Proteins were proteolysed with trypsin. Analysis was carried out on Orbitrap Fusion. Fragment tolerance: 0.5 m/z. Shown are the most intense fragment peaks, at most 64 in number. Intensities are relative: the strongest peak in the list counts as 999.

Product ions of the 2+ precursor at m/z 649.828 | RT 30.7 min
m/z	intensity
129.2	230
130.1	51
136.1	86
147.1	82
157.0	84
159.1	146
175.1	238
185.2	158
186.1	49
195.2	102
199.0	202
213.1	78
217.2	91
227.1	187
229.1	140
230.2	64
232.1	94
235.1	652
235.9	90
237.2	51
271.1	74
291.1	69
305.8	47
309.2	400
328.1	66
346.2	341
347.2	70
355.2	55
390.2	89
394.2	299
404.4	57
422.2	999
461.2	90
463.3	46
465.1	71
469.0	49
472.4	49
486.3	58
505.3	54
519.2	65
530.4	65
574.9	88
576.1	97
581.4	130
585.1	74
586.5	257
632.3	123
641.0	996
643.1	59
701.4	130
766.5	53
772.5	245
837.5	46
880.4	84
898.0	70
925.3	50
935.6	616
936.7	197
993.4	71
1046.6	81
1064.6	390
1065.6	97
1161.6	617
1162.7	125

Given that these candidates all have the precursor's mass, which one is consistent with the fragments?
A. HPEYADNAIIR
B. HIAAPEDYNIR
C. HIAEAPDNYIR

HPEYADNAIIR, choice A. b and y ions matched to peaks: 11 for A, 3 for B and 3 for C.

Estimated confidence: confident, 99%
Ion assignments:
136.1 → immonium Y
175.1 → y1
217.2 → b2-18
235.1 → b2
346.2 → b3-18
472.4 → y4
581.4 → y10^2
586.5 → y5
641.0 → precursor-18^2
701.4 → y6
772.5 → y7
880.4 → b8-18
935.6 → y8
936.7 → y8+i
993.4 → b9-18
1046.6 → y9-18
1064.6 → y9
1065.6 → y9+i
1161.6 → y10
1162.7 → y10+i